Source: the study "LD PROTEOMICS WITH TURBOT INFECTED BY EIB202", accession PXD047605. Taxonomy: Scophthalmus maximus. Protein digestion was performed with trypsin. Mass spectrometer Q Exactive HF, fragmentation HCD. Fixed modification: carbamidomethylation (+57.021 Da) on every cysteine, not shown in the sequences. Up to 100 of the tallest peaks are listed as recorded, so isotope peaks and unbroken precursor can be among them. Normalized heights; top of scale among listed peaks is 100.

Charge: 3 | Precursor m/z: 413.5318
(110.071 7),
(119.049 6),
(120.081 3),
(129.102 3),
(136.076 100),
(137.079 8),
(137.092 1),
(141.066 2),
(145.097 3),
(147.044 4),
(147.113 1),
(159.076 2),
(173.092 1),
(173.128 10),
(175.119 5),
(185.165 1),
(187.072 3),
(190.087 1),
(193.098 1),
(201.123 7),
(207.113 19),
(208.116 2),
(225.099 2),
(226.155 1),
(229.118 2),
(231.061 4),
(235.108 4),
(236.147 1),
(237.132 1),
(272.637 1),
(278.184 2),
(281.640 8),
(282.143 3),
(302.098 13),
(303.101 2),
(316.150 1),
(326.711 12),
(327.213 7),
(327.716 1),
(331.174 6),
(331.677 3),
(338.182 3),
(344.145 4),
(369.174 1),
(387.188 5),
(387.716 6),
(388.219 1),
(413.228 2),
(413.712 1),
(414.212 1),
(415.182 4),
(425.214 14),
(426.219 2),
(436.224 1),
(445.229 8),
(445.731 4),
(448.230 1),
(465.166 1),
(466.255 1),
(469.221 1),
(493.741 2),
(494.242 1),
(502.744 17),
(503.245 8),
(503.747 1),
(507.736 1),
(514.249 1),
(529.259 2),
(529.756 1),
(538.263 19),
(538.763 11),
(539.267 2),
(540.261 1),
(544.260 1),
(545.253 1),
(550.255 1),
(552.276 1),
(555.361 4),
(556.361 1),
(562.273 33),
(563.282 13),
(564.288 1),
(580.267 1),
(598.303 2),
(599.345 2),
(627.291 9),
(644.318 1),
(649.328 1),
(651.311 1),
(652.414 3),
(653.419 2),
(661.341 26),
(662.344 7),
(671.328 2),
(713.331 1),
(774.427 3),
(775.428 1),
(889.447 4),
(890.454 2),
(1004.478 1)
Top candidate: YADDIVHSYR
Match probability: 0.99
Modifications: none
Elemental formula: C55H79N15O18
Theoretical neutral mass: 1237.5728 Da
Share of listed intensity explained: 75%
Bonds covered: 9 of 9
Order not fixed by the main ion series: none
Peak assignments: 136.076 -> imm. Y; 562.273 -> y4; 661.341 -> y5; 207.113 -> a2; 538.263 -> y9++; 502.744 -> y8++; 425.214 -> y3; 302.098 -> internal ADD; 538.763 -> y9++ isotope; 445.229 -> y7++; 503.245 -> y8++ isotope; 281.640 -> y4++; 137.079 -> imm. Y isotope; 662.344 -> y5 isotope; 110.071 -> imm. H; 201.123 -> internal DI-CO; 331.174 -> y5++; 387.716 -> y6++; 175.119 -> y1; 344.145 -> internal DDI; 235.108 -> b2; 445.731 -> y7++ isotope; 889.447 -> y7; 415.182 -> internal ADDI; 231.061 -> internal DD; 331.677 -> y5++ isotope; 187.072 -> internal AD; 338.182 -> y2; 774.427 -> y6; 282.143 -> y4++ isotope; 426.219 -> y3 isotope; 539.267 -> y9++ 2nd isotope; 229.118 -> internal DI; 529.259 -> y9-H2O++; 159.076 -> internal AD-CO; 493.741 -> y8-H2O++; 303.101 -> internal ADD isotope; 890.454 -> y7 isotope; 208.116 -> a2 isotope; 225.099 -> internal HS; 544.260 -> y4-H2O; 775.428 -> y6 isotope; 465.166 -> b4; 388.219 -> y6++ isotope; 529.756 -> y9-H2O++ isotope; 494.242 -> y8-H2O++ isotope; 272.637 -> y4-H2O++; 503.747 -> y8++ 2nd isotope; 436.224 -> y7-H2O++; 1004.478 -> y8; 644.318 -> y5-NH3